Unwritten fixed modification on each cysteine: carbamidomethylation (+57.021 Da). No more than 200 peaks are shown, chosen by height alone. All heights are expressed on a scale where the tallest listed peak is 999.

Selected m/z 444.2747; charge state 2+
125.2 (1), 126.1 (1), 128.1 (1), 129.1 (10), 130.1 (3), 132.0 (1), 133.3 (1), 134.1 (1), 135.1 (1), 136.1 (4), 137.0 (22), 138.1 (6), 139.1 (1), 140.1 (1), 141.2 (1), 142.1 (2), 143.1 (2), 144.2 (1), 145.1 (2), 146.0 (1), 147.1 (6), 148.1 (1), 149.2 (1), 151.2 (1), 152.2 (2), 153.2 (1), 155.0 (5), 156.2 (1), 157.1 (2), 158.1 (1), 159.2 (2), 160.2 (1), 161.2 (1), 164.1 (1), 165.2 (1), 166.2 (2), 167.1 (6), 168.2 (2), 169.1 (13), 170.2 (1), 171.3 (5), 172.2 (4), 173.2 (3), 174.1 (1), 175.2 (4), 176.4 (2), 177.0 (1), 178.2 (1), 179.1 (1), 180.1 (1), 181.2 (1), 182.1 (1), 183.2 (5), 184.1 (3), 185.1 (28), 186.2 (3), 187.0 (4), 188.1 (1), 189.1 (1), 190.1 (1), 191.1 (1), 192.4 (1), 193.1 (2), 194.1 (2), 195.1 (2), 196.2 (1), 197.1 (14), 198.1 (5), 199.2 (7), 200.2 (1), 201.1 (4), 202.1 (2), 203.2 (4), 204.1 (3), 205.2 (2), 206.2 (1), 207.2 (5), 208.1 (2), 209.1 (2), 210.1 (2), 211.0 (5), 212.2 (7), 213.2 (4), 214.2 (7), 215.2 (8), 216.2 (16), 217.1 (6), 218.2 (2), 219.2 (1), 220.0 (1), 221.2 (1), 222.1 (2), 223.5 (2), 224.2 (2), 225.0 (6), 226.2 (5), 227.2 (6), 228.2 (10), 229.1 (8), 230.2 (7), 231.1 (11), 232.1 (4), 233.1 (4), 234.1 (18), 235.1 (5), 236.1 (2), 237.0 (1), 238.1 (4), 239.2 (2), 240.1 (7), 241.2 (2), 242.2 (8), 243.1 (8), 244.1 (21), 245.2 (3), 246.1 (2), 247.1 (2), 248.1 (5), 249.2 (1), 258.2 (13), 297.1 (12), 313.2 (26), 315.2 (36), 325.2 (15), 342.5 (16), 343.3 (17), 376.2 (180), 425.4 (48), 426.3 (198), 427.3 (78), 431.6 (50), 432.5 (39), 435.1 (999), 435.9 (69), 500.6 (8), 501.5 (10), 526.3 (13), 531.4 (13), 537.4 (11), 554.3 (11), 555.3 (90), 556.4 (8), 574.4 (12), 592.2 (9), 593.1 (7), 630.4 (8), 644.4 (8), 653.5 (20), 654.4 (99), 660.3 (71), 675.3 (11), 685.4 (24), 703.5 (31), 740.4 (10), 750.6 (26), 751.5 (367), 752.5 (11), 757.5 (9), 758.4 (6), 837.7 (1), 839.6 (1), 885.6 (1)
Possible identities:
1. K[Label:13C(6)15N(2)]PVQIER[Label:13C(6)15N(4)] | very strong
Mods: a heavy SILAC label on K1 and a heavy SILAC label on R7
Formula: C26[13C]12H68N6[15N]6O11
Precursor mass error: -0.8 ppm
Matched intensity: 62%
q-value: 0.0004
Neutral mass: 886.535 Da
Assignments:
| m/z | ion |
|---|---|
| 185.1 | y(1) |
| 315.2 | b(3)-H2O |
| 376.2 | y(6)^2 |
| 427.3 | y(3) |
| 435.1 | parent-H2O^2 |
| 555.3 | y(4) |
| 654.4 | y(5) |
| 685.4 | b(6)-H2O |
| 703.5 | b(6) |
| 751.5 | y(6) |
| 752.5 | y(6) 13C |

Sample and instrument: The analysed material came from Staphylococcus aureus subsp. aureus str. Newman. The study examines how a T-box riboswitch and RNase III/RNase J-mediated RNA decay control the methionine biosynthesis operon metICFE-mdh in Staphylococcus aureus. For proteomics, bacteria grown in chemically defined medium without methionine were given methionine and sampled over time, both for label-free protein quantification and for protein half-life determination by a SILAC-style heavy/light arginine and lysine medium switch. Experimental condition: strain: Newman; material: cells; medium: chemically defined medium without methionine; treatment: methionine addition after methionine deprivation; dose: 10 mM methionine. The protease here was trypsin. Fragment m/z values are accurate only to about 0.5.